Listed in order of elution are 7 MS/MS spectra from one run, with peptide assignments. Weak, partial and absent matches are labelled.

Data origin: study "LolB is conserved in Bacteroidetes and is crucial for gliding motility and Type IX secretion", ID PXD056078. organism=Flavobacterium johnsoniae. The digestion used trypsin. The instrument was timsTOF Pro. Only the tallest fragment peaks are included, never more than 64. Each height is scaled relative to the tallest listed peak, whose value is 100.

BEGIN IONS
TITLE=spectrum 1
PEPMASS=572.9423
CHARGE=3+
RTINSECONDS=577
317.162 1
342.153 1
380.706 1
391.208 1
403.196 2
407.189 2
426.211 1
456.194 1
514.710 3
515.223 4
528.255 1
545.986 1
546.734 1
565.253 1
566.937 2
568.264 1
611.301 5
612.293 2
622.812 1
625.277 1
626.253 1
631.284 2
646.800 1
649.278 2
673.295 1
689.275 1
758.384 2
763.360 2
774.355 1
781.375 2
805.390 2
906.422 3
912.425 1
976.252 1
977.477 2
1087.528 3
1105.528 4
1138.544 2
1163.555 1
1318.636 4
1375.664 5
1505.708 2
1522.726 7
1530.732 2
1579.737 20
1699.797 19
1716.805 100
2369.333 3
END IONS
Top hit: HGFGGVGQATH(+57.02)GQHNR - 0.65 / HGFGGVGQATHGQH(+57.02)NR - 0.10 / another sequence or form - 0.25
The doubt is over which residue is modified.
Identified fragments (top candidate): b3+ at 342.15, y6++ at 403.20, b5+ at 456.19, prec-H2O+++ at 566.94, y5+ at 611.30, b7+ at 612.29, y15-H2O++ at 781.38, y6+ at 805.39, y7+ at 906.42, b10+ at 912.43, y8+ at 977.48, y9-H2O+ at 1087.53, y9+ at 1105.53, b12+ at 1163.56, y12+ at 1318.64, y13+ at 1375.66, y14-NH3+ at 1505.71, y14+ at 1522.73, y15+ at 1579.74, prec+ at 1716.81

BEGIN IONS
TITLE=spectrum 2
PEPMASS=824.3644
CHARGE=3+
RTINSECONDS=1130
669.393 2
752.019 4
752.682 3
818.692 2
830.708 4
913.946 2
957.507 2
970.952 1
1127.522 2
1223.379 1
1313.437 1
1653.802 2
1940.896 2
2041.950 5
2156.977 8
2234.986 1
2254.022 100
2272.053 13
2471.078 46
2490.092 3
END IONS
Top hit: GC(+57.02)PDTDGDGIAD(-18.01)KDDKC(+57.02)PTVAGPK - 0.10 / GC(+57.02)PDTDGDGIADKD(-18.01)DKC(+57.02)PTVAGPK - 0.10 / GC(+57.02)PDTDGDGIADKDD(-18.01)KC(+57.02)PTVAGPK - 0.10 / GC(+57.02)PDTDGD(-18.01)GIADKDDKC(+57.02)PTVAGPK - 0.05 / another sequence or form - 0.65
The doubt is over which residue is modified.
Identified fragments (top candidate): y7+ at 669.39, prec-NH3+++ at 818.69, y9+ at 957.51, y19++ at 970.95, y22++ at 1127.52, y16+ at 1653.80, y19+ at 1940.90, y20+ at 2041.95, y21+ at 2156.98, y22+ at 2254.02, prec+ at 2471.08

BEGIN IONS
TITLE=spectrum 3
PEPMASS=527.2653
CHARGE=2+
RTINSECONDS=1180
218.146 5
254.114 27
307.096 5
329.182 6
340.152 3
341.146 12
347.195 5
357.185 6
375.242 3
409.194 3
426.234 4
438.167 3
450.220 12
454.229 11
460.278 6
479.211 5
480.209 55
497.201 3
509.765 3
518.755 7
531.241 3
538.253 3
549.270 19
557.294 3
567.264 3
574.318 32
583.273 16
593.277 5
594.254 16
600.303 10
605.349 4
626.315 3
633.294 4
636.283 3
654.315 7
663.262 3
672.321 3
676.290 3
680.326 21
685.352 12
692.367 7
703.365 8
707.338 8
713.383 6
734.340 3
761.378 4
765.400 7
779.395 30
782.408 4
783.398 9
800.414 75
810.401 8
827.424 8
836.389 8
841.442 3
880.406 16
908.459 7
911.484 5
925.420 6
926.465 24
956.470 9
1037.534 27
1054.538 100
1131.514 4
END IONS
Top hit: GVN(-17.03)PENLEAK - 0.75 / another sequence or form - 0.25
Identified fragments: y2+ at 218.15, b3+ at 254.11, y3-H2O+ at 329.18, internal PEN at 341.15, y3+ at 347.20, internal PENL at 454.23, y4+ at 460.28, b5+ at 480.21, prec-NH3++ at 518.76, y5-NH3+ at 557.29, y5+ at 574.32, internal PENLE at 583.27, b6+ at 594.25, internal PENLEA at 654.32, y6-H2O+ at 685.35, y6+ at 703.37, b7+ at 707.34, y7-H2O+ at 782.41, y7-NH3+ at 783.40, y7+ at 800.41, b8+ at 836.39, y8-NH3+ at 880.41

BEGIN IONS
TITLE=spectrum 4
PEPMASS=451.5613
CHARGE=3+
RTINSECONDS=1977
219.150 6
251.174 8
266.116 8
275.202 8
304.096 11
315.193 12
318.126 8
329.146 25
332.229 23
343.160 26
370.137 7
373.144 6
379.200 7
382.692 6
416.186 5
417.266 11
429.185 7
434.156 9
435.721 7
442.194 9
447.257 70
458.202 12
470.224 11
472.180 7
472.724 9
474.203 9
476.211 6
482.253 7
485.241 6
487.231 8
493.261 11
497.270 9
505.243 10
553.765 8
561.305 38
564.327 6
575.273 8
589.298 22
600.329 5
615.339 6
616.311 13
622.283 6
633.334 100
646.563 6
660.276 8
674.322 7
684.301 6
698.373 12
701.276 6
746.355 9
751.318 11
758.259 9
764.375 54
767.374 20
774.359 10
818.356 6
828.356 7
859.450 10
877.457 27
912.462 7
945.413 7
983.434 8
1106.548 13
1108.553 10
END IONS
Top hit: FVN(+0.98)NLMWDGKK - 0.55 / FVNN(+0.98)LMWDGKK - 0.45
The doubt is over which residue is modified.
Identified fragments (top candidate): a2+ at 219.15, internal MW at 318.13, internal VN(+0.98)N at 329.15, y3+ at 332.23, internal N(+0.98)NL at 343.16, y6++ at 382.69, y4+ at 447.26, b4-H2O+ at 458.20, internal N(+0.98)NLM at 474.20, b4+ at 476.21, internal WDGK at 487.23, y9++ at 553.77, a5+ at 561.31, b5+ at 589.30, y5-NH3+ at 616.31, y5+ at 633.33, y6-H2O+ at 746.36, y6+ at 764.38, y7-H2O+ at 859.45, y7+ at 877.46

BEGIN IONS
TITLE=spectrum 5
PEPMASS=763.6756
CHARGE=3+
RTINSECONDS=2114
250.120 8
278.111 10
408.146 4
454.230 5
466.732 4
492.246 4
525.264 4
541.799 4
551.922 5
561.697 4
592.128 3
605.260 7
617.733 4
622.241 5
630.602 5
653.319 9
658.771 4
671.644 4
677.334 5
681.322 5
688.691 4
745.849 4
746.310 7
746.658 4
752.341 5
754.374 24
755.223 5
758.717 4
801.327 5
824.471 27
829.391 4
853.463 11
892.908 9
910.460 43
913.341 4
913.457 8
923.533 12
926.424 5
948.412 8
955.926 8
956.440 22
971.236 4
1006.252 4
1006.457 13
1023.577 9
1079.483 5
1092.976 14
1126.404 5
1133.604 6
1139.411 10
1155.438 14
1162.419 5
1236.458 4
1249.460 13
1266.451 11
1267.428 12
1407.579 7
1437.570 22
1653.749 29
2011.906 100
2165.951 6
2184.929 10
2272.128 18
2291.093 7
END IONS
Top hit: NYTQEYMADQLGVTQAGYSK and a sodium ion in place of a proton (+21.982 Da), position not fixed by the fragments - 0.90
Identified fragments: a2+ at 250.12, b2+ at 278.11, y4+ at 454.23, y5+ at 525.26, y6+ at 653.32, y14++ at 745.85, y7+ at 754.37, y9+ at 910.46, b7-NH3+ at 913.34, y17++ at 955.93, y18++ at 1006.46, y19-NH3++ at 1079.48, y11-H2O+ at 1133.60, b10-NH3+ at 1249.46, b10+ at 1266.45, y15+ at 1653.75, y18+ at 2011.91

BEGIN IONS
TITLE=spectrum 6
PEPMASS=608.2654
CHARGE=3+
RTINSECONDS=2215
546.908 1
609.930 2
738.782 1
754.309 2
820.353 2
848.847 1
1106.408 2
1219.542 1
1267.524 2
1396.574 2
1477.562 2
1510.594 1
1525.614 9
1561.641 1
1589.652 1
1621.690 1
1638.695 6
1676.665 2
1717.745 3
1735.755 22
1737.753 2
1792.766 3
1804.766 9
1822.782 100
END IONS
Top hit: SPIEESFYDNAANLSK + a calcium ion in place of two protons (+37.947 Da) (site open) - 0.90
Identified fragments: y14+++ at 546.91, y13-H2O++ at 754.31, b9+ at 1106.41, y11+ at 1267.52, y12+ at 1396.57, y13+ at 1525.61, b14+ at 1589.65, y14-NH3+ at 1621.69, y14+ at 1638.70, b15+ at 1676.67, y15-H2O+ at 1717.75, y15+ at 1735.76, prec+ at 1822.78

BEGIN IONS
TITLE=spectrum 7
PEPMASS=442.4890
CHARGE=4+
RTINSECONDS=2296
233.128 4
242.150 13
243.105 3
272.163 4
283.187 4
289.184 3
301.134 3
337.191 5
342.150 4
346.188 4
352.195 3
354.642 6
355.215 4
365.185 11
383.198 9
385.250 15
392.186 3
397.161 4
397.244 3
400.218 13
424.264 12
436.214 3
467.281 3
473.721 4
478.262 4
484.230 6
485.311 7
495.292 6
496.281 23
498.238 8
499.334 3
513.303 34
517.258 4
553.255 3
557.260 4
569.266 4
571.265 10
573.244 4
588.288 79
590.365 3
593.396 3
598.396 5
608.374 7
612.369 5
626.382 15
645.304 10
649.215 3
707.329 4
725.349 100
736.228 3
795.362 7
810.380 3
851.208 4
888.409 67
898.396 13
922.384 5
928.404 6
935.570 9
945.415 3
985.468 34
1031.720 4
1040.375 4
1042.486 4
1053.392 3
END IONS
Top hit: IQISALVPYHFH(+57.02)ER - 0.65 / IQISALVPYHFHE(+57.02)R - 0.05 / another sequence or form - 0.30
The doubt is over which residue is modified.
Identified fragments (top candidate): b2+ at 242.15, b5-H2O+ at 495.29, b5-NH3+ at 496.28, y3+ at 498.24, b5+ at 513.30, y8++ at 571.27, b6-H2O+ at 608.37, b6+ at 626.38, y4+ at 645.30, y6-NH3+ at 928.40, y6+ at 945.42, y7+ at 1042.49